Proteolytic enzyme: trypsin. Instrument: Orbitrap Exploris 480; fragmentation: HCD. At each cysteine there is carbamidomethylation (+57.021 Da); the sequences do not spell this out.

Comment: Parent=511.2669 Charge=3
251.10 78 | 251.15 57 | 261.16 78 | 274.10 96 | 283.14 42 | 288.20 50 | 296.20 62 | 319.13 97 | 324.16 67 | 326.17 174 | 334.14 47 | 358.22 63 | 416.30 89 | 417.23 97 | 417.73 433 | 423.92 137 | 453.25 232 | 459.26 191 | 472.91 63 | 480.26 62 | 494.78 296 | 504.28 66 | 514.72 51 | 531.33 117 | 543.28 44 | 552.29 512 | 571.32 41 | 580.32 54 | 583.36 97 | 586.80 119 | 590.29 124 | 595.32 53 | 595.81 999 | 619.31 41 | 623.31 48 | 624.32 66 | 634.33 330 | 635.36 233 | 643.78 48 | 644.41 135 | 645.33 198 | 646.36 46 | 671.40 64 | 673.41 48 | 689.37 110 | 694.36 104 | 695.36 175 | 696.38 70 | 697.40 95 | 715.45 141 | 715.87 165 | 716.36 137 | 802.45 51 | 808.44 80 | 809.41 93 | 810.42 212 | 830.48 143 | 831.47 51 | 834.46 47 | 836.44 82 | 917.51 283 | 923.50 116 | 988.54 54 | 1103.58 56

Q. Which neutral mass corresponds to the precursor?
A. With 1.00728 as the proton mass, (m/z − 1.00728) × 3 = 1530.779 Da.

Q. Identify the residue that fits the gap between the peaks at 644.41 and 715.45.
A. The gap equals 71.04 and corresponds to alanine (A), which has a residue mass of 71.04.

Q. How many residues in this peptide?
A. 14 amino acid residues.

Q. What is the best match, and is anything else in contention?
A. ELVSN[Deamidated]ASDALDKLR (prob. 90%)

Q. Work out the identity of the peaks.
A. 274.10 -> internal SN[Deamidated]A, 288.20 -> y2, 358.22 -> y6^2+, 416.30 -> y3, 459.26 -> y8^2+, 494.78 -> y9^2+, 531.33 -> y4, 543.28 -> y10-H2O^2+, 552.29 -> y10^2+, 586.80 -> y11-H2O^2+, 595.81 -> y11^2+, 644.41 -> y5, 645.33 -> y12^2+, 715.45 -> y6, 830.48 -> y7, 917.51 -> y8, 988.54 -> y9, 1103.58 -> y10